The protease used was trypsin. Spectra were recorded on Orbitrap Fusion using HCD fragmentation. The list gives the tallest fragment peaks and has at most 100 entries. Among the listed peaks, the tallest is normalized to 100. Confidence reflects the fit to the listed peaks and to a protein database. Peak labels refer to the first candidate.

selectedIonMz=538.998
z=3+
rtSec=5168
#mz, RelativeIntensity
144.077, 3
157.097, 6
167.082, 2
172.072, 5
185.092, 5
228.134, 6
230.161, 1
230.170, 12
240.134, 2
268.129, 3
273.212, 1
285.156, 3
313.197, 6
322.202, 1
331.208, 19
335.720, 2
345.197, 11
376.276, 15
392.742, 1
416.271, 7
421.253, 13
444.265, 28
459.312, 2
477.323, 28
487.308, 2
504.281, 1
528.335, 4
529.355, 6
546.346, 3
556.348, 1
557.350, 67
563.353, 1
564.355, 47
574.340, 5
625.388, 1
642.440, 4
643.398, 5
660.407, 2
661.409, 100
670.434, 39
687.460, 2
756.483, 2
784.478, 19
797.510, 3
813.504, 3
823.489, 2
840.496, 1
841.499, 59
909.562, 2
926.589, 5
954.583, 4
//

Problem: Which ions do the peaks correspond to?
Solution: 376.28 y1+ +K(+229.16); 477.32 y2+ +T; 564.36 y3+ +S; 661.41 y4+ +P; 331.21 y4++; 345.20 b1+ +(+229.16)-D; 444.27 b2+ +V; 557.35 b3+ +L; 670.43 b4+ +L; 784.48 b5+ +N; 841.50 b6+ +G; 954.58 b7+ +L; 459.31 y2-H2O+; 230.16 y2-H2O++; 546.35 y3-H2O+; 643.40 y4-H2O+; 322.20 y4-H2O++; 756.48 y5-H2O+; 813.50 y6-H2O+; 823.49 b6-H2O+; 416.27 a2+; 529.36 a3+; 642.44 a4+; 926.59 a7+; 144.08 int. NG-CO; 157.10 int. PS-CO; 167.08 int. PS-H2O; 172.07 int. NG; 185.09 int. PS; 228.13 int. LN; 285.16 int. LNG; 230.17 intact tag

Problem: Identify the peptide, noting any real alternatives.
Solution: (+229.16)-DVLLNGLPSTK(+229.16)
Probability: 0.99
Also possible: none in contention

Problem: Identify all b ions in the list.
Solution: b1, b2, b3, b4, b5, b6 and b7.

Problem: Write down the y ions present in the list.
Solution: y1, y2, y3 and y4.

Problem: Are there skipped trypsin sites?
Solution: Count: 0.

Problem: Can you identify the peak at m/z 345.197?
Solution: m/z 345.197, ion b1+, the first residue (D), charge 1+.